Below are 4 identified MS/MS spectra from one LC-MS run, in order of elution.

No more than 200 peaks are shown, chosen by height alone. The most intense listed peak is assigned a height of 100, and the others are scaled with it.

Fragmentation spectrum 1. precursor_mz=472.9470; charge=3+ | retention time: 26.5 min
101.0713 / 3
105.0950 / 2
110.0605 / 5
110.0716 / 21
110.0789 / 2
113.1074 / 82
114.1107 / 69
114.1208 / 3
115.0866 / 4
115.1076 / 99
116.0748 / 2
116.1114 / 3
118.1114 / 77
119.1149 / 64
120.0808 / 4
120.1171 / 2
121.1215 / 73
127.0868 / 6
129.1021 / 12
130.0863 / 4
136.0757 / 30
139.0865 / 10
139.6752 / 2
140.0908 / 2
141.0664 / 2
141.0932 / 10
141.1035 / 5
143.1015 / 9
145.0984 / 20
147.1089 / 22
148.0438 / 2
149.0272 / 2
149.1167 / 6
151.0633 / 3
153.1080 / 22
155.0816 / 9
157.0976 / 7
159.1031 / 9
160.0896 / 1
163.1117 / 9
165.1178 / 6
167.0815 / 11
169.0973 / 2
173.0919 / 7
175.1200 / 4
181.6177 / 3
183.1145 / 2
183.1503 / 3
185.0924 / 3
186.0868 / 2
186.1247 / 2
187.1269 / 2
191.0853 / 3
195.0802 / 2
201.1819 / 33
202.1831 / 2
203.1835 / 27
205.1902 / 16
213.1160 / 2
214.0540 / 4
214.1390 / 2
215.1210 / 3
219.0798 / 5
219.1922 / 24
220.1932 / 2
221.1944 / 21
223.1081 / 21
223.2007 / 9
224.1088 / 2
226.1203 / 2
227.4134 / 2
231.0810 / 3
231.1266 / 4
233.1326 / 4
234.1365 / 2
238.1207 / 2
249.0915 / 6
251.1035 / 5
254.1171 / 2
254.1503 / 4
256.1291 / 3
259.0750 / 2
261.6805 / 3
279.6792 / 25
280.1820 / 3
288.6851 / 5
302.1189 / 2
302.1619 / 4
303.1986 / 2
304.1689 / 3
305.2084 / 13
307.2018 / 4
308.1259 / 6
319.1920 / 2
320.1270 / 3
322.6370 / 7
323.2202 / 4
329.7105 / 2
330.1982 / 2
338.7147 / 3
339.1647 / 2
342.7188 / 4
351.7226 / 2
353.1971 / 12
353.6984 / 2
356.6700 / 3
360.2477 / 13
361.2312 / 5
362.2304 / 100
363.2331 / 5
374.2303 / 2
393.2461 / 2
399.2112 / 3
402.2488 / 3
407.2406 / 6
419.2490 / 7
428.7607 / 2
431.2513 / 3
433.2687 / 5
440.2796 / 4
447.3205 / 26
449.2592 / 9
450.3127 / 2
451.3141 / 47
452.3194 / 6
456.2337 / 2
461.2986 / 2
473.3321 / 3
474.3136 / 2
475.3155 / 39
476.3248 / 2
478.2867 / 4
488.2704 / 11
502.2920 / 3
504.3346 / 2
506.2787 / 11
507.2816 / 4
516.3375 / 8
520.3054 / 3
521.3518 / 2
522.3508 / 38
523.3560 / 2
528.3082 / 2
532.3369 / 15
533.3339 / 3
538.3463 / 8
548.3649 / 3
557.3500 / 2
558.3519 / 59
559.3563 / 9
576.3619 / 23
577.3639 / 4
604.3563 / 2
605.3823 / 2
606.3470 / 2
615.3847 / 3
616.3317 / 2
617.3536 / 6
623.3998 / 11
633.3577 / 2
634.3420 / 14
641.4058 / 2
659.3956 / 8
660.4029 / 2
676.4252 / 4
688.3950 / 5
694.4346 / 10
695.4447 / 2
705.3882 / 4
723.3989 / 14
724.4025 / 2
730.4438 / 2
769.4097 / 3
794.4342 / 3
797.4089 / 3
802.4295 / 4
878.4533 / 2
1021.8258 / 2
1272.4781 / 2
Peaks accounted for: y1 451.3141 | y2 522.3508 | y2^2+ 261.6805 | y3 623.3998 | y4 694.4346 | y7^2+ 528.3082 | b1 362.2304 | b2 475.3155 | b3 576.3619 | b4 723.3989 | b5 794.4342 | y3-18 605.3823 | y3-18^2+ 303.1986 | y4-18 676.4252 | y4-18^2+ 338.7147 | b3-18 558.3519 | b4-64 659.3956 | b4-18 705.3882 | a2 447.3205 | a3 548.3649 | int TM(+15.99)A 320.1270 | tag ion 305.2084 | reporter ion 113.1074 | reporter ion 114.1107 | reporter ion 114.1208 | reporter ion 115.1076 | reporter ion 116.1114 | reporter ion 118.1114 | reporter ion 119.1149 | reporter ion 120.1171 | reporter ion 121.1215 | b1 isotope 363.2331 | y1 isotope 452.3194 | y2 isotope 523.3560 | b3-18 isotope 559.3563 | b3 isotope 577.3639 | b4-64 isotope 660.4029 | b4 isotope 724.4025
Call: (+304.21)-GITM(+15.99)ATAK(+304.21) (confidence 0.99)

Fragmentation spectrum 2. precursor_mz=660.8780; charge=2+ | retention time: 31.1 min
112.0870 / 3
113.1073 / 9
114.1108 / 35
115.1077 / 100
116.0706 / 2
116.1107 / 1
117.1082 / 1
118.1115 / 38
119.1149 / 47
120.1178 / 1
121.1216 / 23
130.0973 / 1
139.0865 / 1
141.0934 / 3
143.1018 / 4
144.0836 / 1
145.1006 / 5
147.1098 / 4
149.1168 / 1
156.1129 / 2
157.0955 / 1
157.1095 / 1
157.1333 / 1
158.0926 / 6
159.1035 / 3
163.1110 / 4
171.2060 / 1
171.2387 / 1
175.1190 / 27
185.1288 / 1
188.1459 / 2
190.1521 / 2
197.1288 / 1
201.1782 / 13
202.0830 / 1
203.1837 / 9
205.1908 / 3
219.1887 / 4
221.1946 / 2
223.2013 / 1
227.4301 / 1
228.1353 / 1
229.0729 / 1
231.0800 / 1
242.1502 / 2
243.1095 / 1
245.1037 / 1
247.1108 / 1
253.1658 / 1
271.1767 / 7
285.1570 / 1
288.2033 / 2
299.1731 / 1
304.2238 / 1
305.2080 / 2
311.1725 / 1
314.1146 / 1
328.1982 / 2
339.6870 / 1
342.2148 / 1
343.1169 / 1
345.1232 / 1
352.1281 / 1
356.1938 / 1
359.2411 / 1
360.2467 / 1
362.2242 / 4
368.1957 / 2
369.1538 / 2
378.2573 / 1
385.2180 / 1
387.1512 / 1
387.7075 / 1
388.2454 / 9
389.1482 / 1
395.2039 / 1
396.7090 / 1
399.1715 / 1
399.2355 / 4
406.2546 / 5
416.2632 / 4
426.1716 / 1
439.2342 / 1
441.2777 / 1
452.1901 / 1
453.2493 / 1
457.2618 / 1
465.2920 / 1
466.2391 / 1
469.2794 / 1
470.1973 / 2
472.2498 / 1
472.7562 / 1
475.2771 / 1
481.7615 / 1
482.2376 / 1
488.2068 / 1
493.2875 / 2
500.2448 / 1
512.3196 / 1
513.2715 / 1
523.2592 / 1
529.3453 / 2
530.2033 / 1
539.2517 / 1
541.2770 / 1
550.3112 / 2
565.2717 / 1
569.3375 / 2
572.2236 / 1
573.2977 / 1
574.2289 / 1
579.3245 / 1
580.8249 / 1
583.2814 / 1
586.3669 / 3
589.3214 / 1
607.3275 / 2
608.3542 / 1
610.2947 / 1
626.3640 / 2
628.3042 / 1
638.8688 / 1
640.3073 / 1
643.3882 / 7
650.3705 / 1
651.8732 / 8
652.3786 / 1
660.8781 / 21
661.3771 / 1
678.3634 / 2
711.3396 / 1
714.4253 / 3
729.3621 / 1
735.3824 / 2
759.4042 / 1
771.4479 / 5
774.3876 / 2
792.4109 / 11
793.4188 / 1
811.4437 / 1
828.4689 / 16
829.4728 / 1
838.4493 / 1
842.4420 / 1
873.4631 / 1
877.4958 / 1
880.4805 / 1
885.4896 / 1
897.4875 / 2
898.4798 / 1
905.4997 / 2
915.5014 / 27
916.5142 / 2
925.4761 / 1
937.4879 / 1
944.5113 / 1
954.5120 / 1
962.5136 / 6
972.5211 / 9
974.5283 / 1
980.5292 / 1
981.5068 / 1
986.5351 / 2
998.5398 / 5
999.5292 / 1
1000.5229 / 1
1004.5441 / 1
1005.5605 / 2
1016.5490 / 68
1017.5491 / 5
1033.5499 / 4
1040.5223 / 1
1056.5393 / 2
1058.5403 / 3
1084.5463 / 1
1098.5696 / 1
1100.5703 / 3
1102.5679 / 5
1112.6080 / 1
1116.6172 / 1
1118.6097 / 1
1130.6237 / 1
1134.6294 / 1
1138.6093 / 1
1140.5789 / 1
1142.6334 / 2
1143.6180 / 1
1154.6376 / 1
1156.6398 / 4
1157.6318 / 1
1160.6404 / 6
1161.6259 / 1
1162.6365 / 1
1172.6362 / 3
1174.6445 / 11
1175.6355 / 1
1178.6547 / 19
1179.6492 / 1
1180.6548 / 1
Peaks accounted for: y1 175.1190 | y2 288.2033 | y3 359.2411 | y4 416.2632 | y5 529.3453 | y6 586.3669 | y7 643.3882 | y8 714.4253 | y9 771.4479 | y10 828.4689 | y11 915.5014 | b1 406.2546 | b2 493.2875 | b3 550.3112 | b4 607.3275 | b5 678.3634 | b6 735.3824 | b7 792.4109 | b8 905.4997 | b9 962.5136 | b10 1033.5499 | y1-18 157.1095 | y1-17 158.0926 | y2-17 271.1767 | y3-17 342.2148 | y4-17 399.2355 | y5-17 512.3196 | y6-17 569.3375 | y7-17 626.3640 | y10-17 811.4437 | y11-18 897.4875 | y11-17 898.4798 | b2-18 475.2771 | b4-18 589.3214 | b9-18 944.5113 | a2 465.2920 | a10 1005.5605 | precursor-18^2+ 651.8732 | precursor^2+ 660.8781 | int SGG 202.0830 | int GGL 228.1353 | int LGA 242.1502 | int GGAG 243.1095 | int GGLG 285.1570 | int AGGL 299.1731 | imm(R-17) 112.0870 | reporter ion 113.1073 | reporter ion 114.1108 | reporter ion 115.1077 | reporter ion 116.1107 | reporter ion 117.1082 | reporter ion 118.1115 | reporter ion 119.1149 | reporter ion 120.1178 | reporter ion 121.1216 | y3 isotope 360.2467 | precursor-18^2+ isotope 652.3786 | precursor^2+ isotope 661.3771 | b7 isotope 793.4188 | y10 isotope 829.4728
Call: (+304.21)-TSGGAGGLGALR (confidence 0.99)

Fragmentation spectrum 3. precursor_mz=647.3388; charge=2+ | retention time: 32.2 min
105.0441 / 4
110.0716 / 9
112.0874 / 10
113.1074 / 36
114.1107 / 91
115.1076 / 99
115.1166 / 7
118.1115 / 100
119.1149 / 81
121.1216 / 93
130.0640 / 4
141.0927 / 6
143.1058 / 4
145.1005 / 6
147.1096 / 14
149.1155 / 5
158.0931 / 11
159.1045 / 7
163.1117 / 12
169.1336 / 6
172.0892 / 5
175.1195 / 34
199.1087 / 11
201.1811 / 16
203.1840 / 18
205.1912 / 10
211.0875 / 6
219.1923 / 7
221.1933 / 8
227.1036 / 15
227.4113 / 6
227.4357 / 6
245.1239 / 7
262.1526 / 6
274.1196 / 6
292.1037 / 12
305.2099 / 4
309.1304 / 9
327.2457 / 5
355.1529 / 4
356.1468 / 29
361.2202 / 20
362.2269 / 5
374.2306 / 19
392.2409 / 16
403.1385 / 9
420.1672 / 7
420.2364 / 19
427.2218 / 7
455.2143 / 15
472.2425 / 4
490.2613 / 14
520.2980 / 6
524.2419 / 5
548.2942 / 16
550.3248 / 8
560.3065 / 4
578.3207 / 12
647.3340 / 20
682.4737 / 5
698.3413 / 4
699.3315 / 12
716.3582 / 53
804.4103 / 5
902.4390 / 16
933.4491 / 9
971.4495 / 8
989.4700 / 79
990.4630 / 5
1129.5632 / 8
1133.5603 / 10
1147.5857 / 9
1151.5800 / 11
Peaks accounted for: y1 175.1195 | y2 262.1526 | y3 361.2202 | y4 490.2613 | y6 716.3582 | y7 902.4390 | b1 392.2409 | b2 578.3207 | b4 804.4103 | b5 933.4491 | y1-17 158.0931 | y2-17 245.1239 | y4-18 472.2425 | y6-18 698.3413 | y6-17 699.3315 | b2-18 560.3065 | a2 550.3248 | int PEE 356.1468 | int PEEV 455.2143 | imm(R-17) 112.0874 | tag ion 305.2099 | reporter ion 113.1074 | reporter ion 114.1107 | reporter ion 115.1076 | reporter ion 115.1166 | reporter ion 118.1115 | reporter ion 119.1149 | reporter ion 121.1216 | y3 isotope 362.2269
Call: (+304.21)-SWPEEVSR (confidence 0.99)

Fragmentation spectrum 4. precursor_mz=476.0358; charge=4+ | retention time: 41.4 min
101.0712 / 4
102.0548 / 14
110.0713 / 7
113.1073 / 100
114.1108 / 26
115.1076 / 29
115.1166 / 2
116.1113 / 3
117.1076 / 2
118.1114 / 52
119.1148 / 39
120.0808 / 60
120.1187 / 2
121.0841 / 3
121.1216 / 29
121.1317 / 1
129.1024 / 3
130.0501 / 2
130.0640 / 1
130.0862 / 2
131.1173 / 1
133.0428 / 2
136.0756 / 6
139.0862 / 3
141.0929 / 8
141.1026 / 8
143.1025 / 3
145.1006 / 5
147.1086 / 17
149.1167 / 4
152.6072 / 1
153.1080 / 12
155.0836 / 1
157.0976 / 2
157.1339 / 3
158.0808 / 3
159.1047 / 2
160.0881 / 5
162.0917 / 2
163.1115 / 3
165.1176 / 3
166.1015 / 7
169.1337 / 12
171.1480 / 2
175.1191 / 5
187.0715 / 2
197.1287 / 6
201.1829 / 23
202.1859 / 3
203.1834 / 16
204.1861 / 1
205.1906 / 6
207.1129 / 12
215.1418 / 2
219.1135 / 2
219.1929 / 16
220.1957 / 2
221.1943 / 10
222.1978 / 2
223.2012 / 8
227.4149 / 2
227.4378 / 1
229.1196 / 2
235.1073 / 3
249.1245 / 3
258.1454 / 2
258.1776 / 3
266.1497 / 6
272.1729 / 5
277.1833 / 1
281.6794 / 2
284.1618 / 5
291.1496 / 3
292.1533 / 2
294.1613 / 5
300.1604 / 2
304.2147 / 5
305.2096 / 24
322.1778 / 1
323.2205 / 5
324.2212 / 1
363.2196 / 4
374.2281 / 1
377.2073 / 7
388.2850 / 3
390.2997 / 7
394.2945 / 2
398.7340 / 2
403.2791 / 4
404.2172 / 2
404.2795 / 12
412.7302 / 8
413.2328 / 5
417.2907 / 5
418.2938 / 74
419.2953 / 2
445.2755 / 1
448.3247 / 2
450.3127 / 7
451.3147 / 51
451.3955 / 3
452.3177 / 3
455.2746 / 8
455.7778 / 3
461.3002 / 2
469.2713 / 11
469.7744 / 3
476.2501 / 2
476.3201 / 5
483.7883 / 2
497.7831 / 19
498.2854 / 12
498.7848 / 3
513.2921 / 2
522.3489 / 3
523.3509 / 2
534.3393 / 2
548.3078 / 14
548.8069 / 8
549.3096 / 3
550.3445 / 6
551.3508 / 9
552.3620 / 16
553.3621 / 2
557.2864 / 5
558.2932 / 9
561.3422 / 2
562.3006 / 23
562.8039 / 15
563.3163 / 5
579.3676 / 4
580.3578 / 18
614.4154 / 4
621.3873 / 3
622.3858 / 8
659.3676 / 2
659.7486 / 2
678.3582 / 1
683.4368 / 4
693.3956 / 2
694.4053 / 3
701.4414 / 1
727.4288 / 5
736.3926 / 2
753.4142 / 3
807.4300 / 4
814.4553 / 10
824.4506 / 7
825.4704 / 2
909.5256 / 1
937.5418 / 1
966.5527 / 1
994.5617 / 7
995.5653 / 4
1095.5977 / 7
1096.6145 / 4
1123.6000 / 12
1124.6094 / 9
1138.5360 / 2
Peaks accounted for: y1 451.3147 | y2 552.3620 | b3 753.4142 | b3^2+ 377.2073 | b4 824.4506 | b4^2+ 412.7302 | b5 937.5418 | b5^2+ 469.2713 | b6 994.5617 | b6^2+ 497.7831 | b7 1123.6000 | b7^2+ 562.3006 | y5-18^2+ 445.2755 | b3-17 736.3926 | b4-17 807.4300 | b4-17^2+ 404.2172 | a7 1095.5977 | imm(E) 102.0548 | imm(Y) 136.0756 | tag ion 305.2096 | reporter ion 113.1073 | reporter ion 114.1108 | reporter ion 115.1076 | reporter ion 115.1166 | reporter ion 116.1113 | reporter ion 117.1076 | reporter ion 118.1114 | reporter ion 119.1148 | reporter ion 120.1187 | reporter ion 121.1216 | b4^2+ isotope 413.2328 | y1 isotope 452.3177 | b5^2+ isotope 469.7744 | b6^2+ isotope 498.2854 | b6^2+ 2nd isotope 498.7848 | y2 isotope 553.3621 | b7^2+ isotope 562.8039 | b6 isotope 995.5653 | b7 isotope 1124.6094
Call: (+304.21)-RYEALGEIITK(+304.21) (confidence 0.99)

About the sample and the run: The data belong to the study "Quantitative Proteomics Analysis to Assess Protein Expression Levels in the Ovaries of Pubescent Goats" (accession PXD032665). The sample comes from Capra hircus. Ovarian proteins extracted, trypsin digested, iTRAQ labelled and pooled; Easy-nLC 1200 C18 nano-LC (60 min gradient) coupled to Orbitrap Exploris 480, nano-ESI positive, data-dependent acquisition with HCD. The sample: strain: Anhui white goat; material: ovary; itraq mix: prepubertal and pubertal ovaries. Digestion enzyme: trypsin.